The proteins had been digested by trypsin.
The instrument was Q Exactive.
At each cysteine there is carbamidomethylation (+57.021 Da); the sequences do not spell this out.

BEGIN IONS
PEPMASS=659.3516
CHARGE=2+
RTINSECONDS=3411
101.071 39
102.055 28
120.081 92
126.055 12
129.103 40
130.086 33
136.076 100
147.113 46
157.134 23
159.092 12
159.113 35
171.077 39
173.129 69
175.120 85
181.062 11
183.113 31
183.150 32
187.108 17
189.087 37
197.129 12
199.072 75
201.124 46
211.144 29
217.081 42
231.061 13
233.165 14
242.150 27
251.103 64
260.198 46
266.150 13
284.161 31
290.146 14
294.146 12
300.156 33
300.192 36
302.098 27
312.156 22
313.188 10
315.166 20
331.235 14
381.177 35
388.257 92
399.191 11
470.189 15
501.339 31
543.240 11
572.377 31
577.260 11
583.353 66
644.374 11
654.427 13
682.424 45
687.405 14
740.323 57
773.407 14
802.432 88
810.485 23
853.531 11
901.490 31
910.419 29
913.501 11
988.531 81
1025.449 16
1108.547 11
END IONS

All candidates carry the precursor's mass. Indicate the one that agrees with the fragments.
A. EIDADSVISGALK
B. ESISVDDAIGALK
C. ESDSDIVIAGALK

Final answer: B, ESISVDDAIGALK. Matched b and y ions stand at 4 for A, 10 for B and 6 for C.

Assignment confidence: confident, 99%
Explained peaks: 388.257 = y(4), 802.432 = y(8), 988.531 = y(10), 199.072 = b(2)-H2O, 147.113 = y(1), 260.198 = y(2), 217.081 = b(2), 129.103 = y(1)-H2O, 189.087 = a(2), 300.192 = internal ISV, 130.086 = y(1)-NH3, 300.156 = internal DAI, 501.339 = y(5), 572.377 = y(6), 102.055 = a(1), 302.098 = internal DDA, 242.150 = internal AIG, 312.156 = b(3)-H2O, 687.405 = y(7), 331.235 = y(3), 399.191 = b(4)-H2O, 313.188 = internal AIGA